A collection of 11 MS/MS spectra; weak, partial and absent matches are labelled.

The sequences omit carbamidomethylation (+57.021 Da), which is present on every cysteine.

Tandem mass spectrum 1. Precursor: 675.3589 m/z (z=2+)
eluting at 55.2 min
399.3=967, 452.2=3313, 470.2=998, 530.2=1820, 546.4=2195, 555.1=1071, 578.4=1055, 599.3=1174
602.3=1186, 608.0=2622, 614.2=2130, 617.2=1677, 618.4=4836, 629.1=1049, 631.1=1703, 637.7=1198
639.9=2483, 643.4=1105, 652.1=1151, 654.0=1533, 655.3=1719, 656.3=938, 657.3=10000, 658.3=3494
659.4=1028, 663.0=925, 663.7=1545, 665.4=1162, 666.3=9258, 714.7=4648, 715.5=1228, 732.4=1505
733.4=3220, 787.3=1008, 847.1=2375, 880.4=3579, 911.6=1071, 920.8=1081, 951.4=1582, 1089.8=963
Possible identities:
1. (+27.99)-VLGTAFDPFLGGK (good)
Bonds covered: 4 of 12 | Protein's organism: Homo sapiens
Fragment matches:
y6 618.4
y7 733.4
y8 880.4
y9 951.4
b4 399.3
b5 470.2
b6 617.2
b7 732.4
b5-H2O 452.2
b6-H2O 599.3
precursor-H2O^2 666.3

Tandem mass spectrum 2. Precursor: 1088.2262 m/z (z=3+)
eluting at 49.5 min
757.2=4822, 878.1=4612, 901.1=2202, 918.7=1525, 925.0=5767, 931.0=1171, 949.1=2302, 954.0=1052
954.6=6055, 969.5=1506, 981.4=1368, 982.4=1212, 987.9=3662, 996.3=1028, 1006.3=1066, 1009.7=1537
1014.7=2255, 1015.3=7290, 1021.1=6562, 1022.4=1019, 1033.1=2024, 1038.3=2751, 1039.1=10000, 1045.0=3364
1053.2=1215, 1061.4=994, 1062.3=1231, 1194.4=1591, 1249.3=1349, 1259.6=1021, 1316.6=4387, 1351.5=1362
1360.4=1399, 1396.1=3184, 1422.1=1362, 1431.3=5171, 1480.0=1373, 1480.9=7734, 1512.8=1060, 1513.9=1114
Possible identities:
1. AALPSHVVTM(+15.99)LDNFPTNLHPMSQLSAAVTAL (fair)
Fragment matches:
y22^2 1194.4
b14 1512.8
b14^2 757.2
b18^2 969.5
b19^2 1038.3
b23^2 1259.6
b24^2 1316.6
b24^3 878.1
b27^3 954.6
b29^3 1021.1
b30^3 1045.0
b14 iso1 1513.9

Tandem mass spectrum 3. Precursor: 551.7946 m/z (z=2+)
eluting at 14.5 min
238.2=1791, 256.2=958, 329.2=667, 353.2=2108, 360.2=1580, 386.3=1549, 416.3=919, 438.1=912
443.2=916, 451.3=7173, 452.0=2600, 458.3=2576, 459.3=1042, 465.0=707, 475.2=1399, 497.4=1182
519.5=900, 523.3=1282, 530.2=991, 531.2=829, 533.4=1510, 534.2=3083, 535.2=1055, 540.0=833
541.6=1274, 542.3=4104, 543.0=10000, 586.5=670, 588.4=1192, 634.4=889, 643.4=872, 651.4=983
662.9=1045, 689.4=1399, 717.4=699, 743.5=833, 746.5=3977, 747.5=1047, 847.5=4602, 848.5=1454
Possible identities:
1. (+27.99)-KVTGTLDANR (fair)
2. K(+27.99)VTGTLDANR (speculative)
The site of the modification is ambiguous.
Fragment matches, assuming the first:
y3 360.2
y4 475.2
y5 588.4
y6 689.4
y7 746.5
y8 847.5
b2 256.2
b7 743.5
y4-NH3 458.3
b2-H2O 238.2
b5-H2O 497.4
a3 329.2
a4 386.3
precursor-H2O^2 543.0
y4-NH3 iso1 459.3
y7 iso1 747.5
y8 iso1 848.5

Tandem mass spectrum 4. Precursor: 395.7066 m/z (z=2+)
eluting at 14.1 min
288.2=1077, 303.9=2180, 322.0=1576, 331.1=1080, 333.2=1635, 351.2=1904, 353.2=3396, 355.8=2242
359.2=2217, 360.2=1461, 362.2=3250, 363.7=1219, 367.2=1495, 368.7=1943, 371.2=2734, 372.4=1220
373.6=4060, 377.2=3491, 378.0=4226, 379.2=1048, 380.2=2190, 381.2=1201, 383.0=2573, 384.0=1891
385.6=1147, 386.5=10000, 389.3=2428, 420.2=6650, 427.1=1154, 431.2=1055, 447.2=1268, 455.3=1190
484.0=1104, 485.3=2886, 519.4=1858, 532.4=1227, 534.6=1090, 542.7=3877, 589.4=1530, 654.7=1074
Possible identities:
1. (+27.99)-GVSVSSAR (fair)
2. GVS(+27.99)VSSAR (speculative)
The site of the modification is ambiguous.
Fragment matches, assuming the first:
y3 333.2
y4 420.2
y5 519.4
y6^2 303.9
b4 371.2
y7^2 or b4-H2O 353.2
precursor-H2O^2 386.5

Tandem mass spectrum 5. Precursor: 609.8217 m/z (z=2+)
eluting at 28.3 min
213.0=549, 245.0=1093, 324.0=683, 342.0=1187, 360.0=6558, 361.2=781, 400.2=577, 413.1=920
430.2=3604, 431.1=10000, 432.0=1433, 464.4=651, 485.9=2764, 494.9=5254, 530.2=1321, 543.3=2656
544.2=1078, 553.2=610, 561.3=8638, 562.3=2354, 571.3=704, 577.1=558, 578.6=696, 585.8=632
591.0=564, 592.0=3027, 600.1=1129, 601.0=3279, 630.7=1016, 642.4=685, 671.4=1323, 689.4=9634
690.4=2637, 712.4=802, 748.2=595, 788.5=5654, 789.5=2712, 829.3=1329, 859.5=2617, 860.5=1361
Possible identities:
1. (+27.99)-SDEAVKPFGLK (good)
Bonds covered: 6 of 10 | Protein's organism: Homo sapiens
Fragment matches:
y4 464.4
y5 561.3
y6 689.4
y7 788.5
y8 859.5
y8^2 430.2
y9^2 494.9
b3 360.0
b4 431.1
b5 530.2
y6-H2O 671.4
y9-H2O^2 485.9
b2-H2O 213.0
b3-H2O 342.0
b4-H2O 413.1
y5-H2O or y10-H2O^2 543.3
precursor-H2O^2 601.0
b4 iso1 432.0
y5 iso1 562.3
y6 iso1 690.4
y7 iso1 789.5
y8 iso1 860.5

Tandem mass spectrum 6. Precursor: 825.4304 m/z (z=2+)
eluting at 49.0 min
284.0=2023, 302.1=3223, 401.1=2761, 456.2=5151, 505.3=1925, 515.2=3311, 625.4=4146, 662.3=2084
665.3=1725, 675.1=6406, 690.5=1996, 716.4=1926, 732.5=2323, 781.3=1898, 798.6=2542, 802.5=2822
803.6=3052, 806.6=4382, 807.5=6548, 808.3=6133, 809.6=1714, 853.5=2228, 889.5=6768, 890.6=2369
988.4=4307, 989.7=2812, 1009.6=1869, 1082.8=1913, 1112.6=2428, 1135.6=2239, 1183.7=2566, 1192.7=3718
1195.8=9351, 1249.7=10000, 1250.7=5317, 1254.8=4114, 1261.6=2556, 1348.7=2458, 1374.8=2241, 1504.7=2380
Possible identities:
1. (+27.99)-SSVVGGFVSHYLLEK (fair)
2. S(+27.99)SVVGGFVSHYLLEK (speculative)
3. SS(+27.99)VVGGFVSHYLLEK (speculative)
The site of the modification is ambiguous.
Protein's organism: Homo sapiens
Fragment matches, assuming the first:
y5 665.3
y6 802.5
y7 889.5
y8 988.4
y9 1135.6
y10 1192.7
y11 1249.7
y11^2 625.4
y12 1348.7
y12^2 675.1
b3 302.1
b4 401.1
b6 515.2
b7 662.3
b12 1261.6
b13 1374.8
b3-H2O 284.0
y7 iso1 890.6
y11 iso1 1250.7

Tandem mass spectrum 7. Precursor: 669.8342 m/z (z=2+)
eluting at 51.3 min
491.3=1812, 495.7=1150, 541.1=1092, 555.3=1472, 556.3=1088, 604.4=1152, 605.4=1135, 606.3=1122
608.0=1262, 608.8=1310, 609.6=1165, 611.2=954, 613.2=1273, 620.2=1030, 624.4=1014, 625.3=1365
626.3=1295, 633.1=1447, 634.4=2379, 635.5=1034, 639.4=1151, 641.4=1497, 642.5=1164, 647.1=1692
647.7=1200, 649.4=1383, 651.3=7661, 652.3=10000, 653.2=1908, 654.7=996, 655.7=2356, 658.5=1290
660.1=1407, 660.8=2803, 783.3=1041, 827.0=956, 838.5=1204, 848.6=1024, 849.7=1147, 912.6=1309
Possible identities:
1. (+27.99)-VMLESFIDTQK (speculative)
Fragment matches:
y4 491.3
y5 604.4
y7 838.5
b7 848.6
precursor-H2O^2 660.8

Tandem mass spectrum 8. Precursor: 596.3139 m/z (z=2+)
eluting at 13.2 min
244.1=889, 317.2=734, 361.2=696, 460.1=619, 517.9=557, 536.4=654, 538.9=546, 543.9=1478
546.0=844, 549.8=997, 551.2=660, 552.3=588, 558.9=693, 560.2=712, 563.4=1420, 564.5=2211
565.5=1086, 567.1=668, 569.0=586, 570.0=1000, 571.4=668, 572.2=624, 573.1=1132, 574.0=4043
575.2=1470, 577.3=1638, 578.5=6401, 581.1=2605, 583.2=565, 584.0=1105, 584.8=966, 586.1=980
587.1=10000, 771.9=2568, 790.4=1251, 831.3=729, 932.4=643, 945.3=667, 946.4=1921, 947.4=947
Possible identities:
1. (+27.99)-SGTQSDKVTLK (fair)
2. S(+27.99)GTQSDKVTLK (speculative)
The site of the modification is ambiguous.
Fragment matches, assuming the first:
y3 361.2
y7 790.4
y10^2 538.9
b8 831.3
b9 932.4
y5-NH3 571.4
b6-H2O 586.1
precursor-H2O^2 587.1

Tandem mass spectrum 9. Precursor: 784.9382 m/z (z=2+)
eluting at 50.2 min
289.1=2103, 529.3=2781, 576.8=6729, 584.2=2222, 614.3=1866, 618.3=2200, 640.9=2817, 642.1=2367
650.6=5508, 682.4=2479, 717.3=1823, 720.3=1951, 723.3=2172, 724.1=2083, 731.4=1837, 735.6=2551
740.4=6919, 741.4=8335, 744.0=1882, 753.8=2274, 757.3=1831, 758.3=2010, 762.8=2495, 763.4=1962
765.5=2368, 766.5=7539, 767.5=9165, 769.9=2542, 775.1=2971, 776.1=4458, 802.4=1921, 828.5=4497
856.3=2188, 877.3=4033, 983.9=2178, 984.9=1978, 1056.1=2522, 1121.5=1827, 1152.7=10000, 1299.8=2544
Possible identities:
1. (+27.99)-FIQPNIGELPTALK (speculative)
Fragment matches:
y5 529.3
y8 828.5
y11 1152.7
y11^2 576.8
y12^2 640.9
b2 289.1
b6 741.4
b6-H2O 723.3
precursor-H2O^2 776.1

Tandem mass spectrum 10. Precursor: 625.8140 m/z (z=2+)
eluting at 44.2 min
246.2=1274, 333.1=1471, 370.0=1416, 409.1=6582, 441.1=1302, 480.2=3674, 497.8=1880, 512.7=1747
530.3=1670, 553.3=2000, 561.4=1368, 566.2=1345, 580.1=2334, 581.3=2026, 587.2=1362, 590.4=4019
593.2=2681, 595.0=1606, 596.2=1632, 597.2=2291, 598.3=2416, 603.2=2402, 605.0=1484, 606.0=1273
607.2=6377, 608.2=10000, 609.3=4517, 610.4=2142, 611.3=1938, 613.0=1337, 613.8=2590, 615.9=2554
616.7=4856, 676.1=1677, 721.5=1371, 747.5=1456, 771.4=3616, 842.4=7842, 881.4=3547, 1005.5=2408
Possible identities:
1. (+27.99)-DIICQIAYAR (good)
Bonds covered: 7 of 9 | Protein's organism: Homo sapiens
Fragment matches:
y2 246.2
y3 409.1
y4 480.2
y5 593.2
y6 721.5
y7 881.4
y7^2 441.1
y8^2 497.8
b3 370.0
b4 530.3
b6 771.4
b7 842.4
b8 1005.5
precursor-H2O^2 616.7

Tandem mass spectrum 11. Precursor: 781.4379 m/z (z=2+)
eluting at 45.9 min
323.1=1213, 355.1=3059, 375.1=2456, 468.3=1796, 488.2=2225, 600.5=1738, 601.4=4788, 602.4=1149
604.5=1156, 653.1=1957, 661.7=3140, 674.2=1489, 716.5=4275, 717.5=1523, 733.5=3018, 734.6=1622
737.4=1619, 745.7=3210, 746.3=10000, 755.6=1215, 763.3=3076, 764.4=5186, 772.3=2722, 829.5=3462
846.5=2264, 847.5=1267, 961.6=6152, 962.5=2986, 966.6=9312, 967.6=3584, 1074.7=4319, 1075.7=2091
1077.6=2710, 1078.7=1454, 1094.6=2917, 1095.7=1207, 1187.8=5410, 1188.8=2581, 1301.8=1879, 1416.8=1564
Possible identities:
1. (+27.99)-LVNLQHLDLLNNK (good)
Bonds covered: 10 of 12 | Protein's organism: Homo sapiens
Fragment matches:
y3 375.1
y4 488.2
y5 601.4
y6 716.5
y7 829.5
y8 966.6
y9 1094.6
y10^2 604.5
y11^2 661.7
b3 355.1
b4 468.3
b6 733.5
b7 846.5
b8 961.6
b9 1074.7
b10 1187.8
b11 1301.8
y9-NH3 1077.6
precursor-H2O^2 772.3
y5 iso1 602.4
y6 iso1 717.5
b6 iso1 734.6
b7 iso1 847.5
b8 iso1 962.5
y8 iso1 967.6
b9 iso1 1075.7
y9-NH3 iso1 1078.7
y9 iso1 1095.7
b10 iso1 1188.8

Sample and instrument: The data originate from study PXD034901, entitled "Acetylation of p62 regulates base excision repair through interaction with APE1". Species sampled: Homo sapiens. Conditions of this sample: material: cells; genotype: Flag-p62 K264Q (acetylation-mimic) expression; treatment: pull-down bait Flag-p62-K264Q; extract: Flag-M2 affinity purification. The peptides come from proteins digested with trypsin. Setup: LTQ Orbitrap Elite, CID. MS2 resolution: low (0.5 m/z tolerance).